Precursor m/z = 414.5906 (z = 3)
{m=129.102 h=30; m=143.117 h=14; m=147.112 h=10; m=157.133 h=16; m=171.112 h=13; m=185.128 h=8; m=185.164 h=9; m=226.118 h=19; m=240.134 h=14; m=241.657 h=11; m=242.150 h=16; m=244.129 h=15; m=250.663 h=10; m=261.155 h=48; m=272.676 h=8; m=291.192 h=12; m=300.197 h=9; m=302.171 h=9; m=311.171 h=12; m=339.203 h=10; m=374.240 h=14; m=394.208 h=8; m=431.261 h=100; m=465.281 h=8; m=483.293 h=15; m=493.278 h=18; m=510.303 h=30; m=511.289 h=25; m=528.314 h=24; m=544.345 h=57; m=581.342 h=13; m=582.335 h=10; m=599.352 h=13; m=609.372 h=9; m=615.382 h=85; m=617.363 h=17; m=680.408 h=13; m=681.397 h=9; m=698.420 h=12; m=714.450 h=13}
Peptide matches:
#1 QKATVVALGLNK	confident
Formula: C55H100N16O16
Monoisotopic mass: 1240.7503 Da
Intensity explained: 76%
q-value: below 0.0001
Protein: Large ribosomal subunit protein uL30 (rpmD, A0ABV1DAJ1)
Organism: Enterocloster hominis
Neutral mass: 1240.750 Da
Assignments:
147.112 y(1)
261.155 y(2)
374.240 y(3)
431.261 y(4)
544.345 y(5)
272.676 y(5)++
615.382 y(6)
714.450 y(7)
528.314 b(5)
698.420 b(7)
129.102 y(1)-H2O
244.129 y(2)-NH3
240.134 b(2)-NH3
311.171 b(3)-NH3
510.303 b(5)-H2O
511.289 b(5)-NH3
609.372 b(6)-H2O
680.408 b(7)-H2O
681.397 b(7)-NH3
143.117 int(VA-CO)
157.133 int(AL-CO)
171.112 int(VA)
185.128 int(AL)
242.150 int(ALG)

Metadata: The peptides come from proteins digested with trypsin. The mass spectrometer was Orbitrap Fusion.